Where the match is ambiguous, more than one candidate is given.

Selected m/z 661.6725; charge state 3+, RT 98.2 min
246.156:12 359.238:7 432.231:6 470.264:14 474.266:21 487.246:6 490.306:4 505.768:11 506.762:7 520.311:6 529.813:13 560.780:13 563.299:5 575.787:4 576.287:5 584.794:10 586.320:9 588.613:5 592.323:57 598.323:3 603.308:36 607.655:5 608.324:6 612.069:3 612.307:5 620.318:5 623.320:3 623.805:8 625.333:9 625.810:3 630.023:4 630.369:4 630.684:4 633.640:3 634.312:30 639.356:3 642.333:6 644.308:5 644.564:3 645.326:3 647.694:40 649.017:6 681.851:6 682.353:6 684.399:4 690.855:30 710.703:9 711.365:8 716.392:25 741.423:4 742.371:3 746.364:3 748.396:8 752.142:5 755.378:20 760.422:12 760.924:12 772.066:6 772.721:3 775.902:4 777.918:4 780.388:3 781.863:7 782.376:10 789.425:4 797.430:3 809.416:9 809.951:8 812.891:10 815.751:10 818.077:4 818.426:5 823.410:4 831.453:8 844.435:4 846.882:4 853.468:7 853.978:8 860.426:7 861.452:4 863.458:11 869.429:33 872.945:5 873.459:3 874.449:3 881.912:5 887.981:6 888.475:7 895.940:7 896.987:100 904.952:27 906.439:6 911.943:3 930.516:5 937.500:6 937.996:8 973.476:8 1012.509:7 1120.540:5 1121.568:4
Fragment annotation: y_2 +AR 246.156, y_3 +L 359.238, y_4 +D 474.266, y_5 +E 603.308, y_6 +L 716.392, y_7 +F 863.458, y_7 2+ 432.231, y_8 2+ +F 505.768, b_8 844.435, b_9 +E 973.476, b_9 2+ 487.246, b_10 +F 1120.540, b_10 2+ 560.780, b_11 2+ +F 634.312, b_12 2+ +L 690.855, b_13 2+ +E 755.378, b_14 2+ +D 812.891, b_15 2+ +L 869.429, b_16 2+ +A 904.952, y_9-H2O 1121.568, b_12-H2O 2+ 681.851, b_13-H2O 2+ 746.364, b_15-H2O 2+ 860.426, b_16-H2O 2+ 895.940, b_12-H2O 2+ isotope 682.353
Peptide candidates:
* GVTKEESLEFFLEDLAR (prob. 99%)
Formula: C89H139N21O30; Calculated mass: 1981.9997 Da; Cleavages seen: 9 of 16; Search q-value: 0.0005; Observed mass: 1981.996 Da

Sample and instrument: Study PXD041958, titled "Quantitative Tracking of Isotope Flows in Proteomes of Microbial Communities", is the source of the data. Digestion enzyme: trypsin. Instrument = LTQ Orbitrap Velos; fragmentation = CID.